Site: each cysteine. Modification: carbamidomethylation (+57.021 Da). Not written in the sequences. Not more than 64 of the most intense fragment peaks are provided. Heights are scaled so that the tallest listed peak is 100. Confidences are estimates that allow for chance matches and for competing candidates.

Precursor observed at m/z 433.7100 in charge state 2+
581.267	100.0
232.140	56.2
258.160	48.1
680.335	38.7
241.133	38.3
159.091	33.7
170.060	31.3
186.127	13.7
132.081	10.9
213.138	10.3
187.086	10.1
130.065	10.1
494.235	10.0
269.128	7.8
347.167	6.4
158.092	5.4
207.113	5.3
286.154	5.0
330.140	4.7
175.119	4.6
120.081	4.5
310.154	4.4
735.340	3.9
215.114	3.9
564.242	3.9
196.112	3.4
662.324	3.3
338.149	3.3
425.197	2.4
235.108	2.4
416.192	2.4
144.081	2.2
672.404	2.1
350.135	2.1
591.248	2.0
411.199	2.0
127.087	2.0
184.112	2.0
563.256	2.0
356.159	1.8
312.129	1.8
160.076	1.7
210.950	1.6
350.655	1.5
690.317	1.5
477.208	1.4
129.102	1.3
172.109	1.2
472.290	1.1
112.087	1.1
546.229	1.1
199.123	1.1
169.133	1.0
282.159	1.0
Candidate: WVSFDGR
Match confidence: 99%
Formula: C40H55N11O11; Precursor mass error: -3.2 ppm; Source protein: NAD kinase (NADK, O95544); Observed mass: 865.405 Da; Residues the ladder does not order: none
Explained peaks:
581.267	100.0 = y5
232.140	56.2 = y2
258.160	48.1 = a2
680.335	38.7 = y6
241.133	38.3 = unassigned
159.091	33.7 = W immonium
170.060	31.3 = unassigned
186.127	13.7 = unassigned
132.081	10.9 = unassigned
213.138	10.3 = unassigned
187.086	10.1 = unassigned
130.065	10.1 = unassigned
494.235	10.0 = y4
269.128	7.8 = unassigned
347.167	6.4 = y3
158.092	5.4 = y1-NH3
207.113	5.3 = int SF-CO
286.154	5.0 = b2
330.140	4.7 = y3-NH3
175.119	4.6 = y1
120.081	4.5 = F immonium
310.154	4.4 = unassigned
735.340	3.9 = unassigned
215.114	3.9 = y2-NH3
564.242	3.9 = y5-NH3
196.112	3.4 = unassigned
662.324	3.3 = y6-H2O
338.149	3.3 = unassigned
425.197	2.4 = p-NH3^2
235.108	2.4 = int SF
416.192	2.4 = unassigned
144.081	2.2 = unassigned
672.404	2.1 = unassigned
350.135	2.1 = int SFD
591.248	2.0 = unassigned
411.199	2.0 = unassigned
127.087	2.0 = unassigned
184.112	2.0 = unassigned
563.256	2.0 = y5-H2O
356.159	1.8 = unassigned
312.129	1.8 = unassigned
160.076	1.7 = unassigned
210.950	1.6 = unassigned
350.655	1.5 = unassigned
690.317	1.5 = unassigned
477.208	1.4 = y4-NH3
129.102	1.3 = unassigned
172.109	1.2 = unassigned
472.290	1.1 = unassigned
112.087	1.1 = R-NH3 immonium
546.229	1.1 = unassigned
199.123	1.1 = unassigned
169.133	1.0 = unassigned
282.159	1.0 = unassigned

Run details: Organism: Homo sapiens. Fragmentation | HCD.